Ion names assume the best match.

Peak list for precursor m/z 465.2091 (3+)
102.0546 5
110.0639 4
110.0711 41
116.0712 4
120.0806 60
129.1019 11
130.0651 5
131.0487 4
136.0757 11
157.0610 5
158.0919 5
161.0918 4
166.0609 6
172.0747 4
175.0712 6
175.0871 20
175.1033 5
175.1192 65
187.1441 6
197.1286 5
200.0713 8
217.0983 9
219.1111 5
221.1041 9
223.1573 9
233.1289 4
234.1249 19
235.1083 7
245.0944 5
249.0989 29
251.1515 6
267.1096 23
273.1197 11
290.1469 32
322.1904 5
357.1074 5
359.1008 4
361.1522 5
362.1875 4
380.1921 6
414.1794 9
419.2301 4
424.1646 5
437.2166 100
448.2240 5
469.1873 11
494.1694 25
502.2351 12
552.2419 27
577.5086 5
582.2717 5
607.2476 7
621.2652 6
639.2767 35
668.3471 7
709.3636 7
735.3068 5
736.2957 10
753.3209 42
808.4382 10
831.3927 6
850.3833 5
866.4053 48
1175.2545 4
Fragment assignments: 175.1192 = y1 +R; 290.1469 = y2 +D; 437.2166 = y3 +F; 219.1111 = y3^2+; 552.2419 = y4 +D; 639.2767 = y5 +S; 753.3209 = y6 +N; 866.4053 = y7 +L; 502.2351 = y8^2+ +H; 158.0919 = y1-17; 273.1197 = y2-17; 621.2652 = y5-18; 735.3068 = y6-18; 736.2957 = y6-17; 245.0944 = b2-17; 234.1249 = a2; 223.1573 = int(HL-28); 249.0989 = int(EH-18); 251.1515 = int(HL); 267.1096 = int(EH); 380.1921 = int(EHL); 414.1794 = int(FEH); 102.0546 = immonium E; 110.0711 = immonium H; 120.0806 = immonium F
Best candidate: NFEHLNSDFDR
Estimated confidence: secure, 99%
Other possibilities: none found
PTMs: none; Elemental formula: C60H84N18O21; Calculated mass: 1392.6058 Da; Precursor error: -0.3 ppm; Matched intensity: 70%; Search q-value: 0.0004; From protein: NADP-dependent malic enzyme (ME1, P48163); Residues: 61-71; Measured neutral mass: 1392.605 Da

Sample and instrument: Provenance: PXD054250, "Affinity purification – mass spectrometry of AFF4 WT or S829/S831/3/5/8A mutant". The sample material stems from Homo sapiens. Sample details: strain: HEK293T; material: cells; treatment: insulin; dose: 100 nM; time: 30 min; extract: anti-FLAG immunoprecipitation. Proteins were cut into peptides with trypsin. Instrument | Orbitrap Fusion Lumos. The peak lists were processed by MaxQuant, which moves fragments of known charge to their 1+ m/z.